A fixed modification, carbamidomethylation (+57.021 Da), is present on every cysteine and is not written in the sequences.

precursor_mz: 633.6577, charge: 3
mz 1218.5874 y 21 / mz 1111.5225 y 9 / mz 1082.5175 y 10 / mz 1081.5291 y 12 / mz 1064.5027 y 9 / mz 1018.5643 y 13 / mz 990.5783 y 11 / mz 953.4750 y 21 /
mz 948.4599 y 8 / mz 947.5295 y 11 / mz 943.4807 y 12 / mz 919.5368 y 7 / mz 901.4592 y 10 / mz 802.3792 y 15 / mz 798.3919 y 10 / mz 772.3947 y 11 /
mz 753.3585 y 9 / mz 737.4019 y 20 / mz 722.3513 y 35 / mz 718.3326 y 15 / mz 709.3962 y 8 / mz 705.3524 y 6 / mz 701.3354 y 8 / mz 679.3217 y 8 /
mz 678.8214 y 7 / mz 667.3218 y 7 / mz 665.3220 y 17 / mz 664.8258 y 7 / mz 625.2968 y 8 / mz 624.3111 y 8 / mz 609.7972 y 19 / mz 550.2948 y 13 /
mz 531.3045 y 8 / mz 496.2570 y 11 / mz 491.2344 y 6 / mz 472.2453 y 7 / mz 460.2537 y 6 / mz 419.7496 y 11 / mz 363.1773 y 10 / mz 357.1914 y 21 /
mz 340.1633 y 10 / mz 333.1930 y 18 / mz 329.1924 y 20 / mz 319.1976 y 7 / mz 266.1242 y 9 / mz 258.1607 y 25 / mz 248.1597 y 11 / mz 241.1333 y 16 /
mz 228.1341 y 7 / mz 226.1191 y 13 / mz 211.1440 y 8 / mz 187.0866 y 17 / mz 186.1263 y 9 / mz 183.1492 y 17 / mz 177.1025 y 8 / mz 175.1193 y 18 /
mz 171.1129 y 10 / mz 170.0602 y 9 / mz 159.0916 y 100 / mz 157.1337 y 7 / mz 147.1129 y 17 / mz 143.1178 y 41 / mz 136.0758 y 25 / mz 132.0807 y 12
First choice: GLWVPQHQSIQEYWK
Certainty: 0.99
Mods: none
Elemental formula: C90H127N23O23
Calculated monoisotopic mass: 1897.9475 Da
Error: +2.0 ppm
Matched intensity: 51%
Cleavages seen: 11 of 14
From protein: Calcium uptake protein 2, mitochondrial (MICU2, Q8IYU8)
Taxon: Homo sapiens
Observed mass: 1897.951 Da
Ion assignments: 147.1129 -> y(1) | 333.1930 -> y(2) | 496.2570 -> y(3) | 625.2968 -> y(4) | 753.3585 -> y(5) | 953.4750 -> y(7) | 1081.5291 -> y(8) | 1218.5874 -> y(9) | 609.7972 -> y(9)^2+ | 722.3513 -> y(11)^2+ | 171.1129 -> b(2) | 357.1914 -> b(3) | 1064.5027 -> y(8)-NH3 | 664.8258 -> y(10)-H2O^2+ | 665.3220 -> y(10)-NH3^2+ | 143.1178 -> a(2) | 329.1924 -> a(3) | 226.1191 -> internal PQ | 266.1242 -> internal QH | 363.1773 -> internal PQH | 491.2344 -> internal PQHQ | 136.0758 -> Y immonium | 159.0916 -> W immonium

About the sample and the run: The biological material was derived from Homo sapiens. The sample: strain: HEK293T; material: cells; treatment: paclitaxel (mitotic arrest); time: mitosis; medium: DMEM with 10% fetal bovine serum; extract: anti-FLAG immunoprecipitation, in-gel digest. enzyme=trypsin. Note that the data were acquired on Q Exactive HF with HCD fragmentation.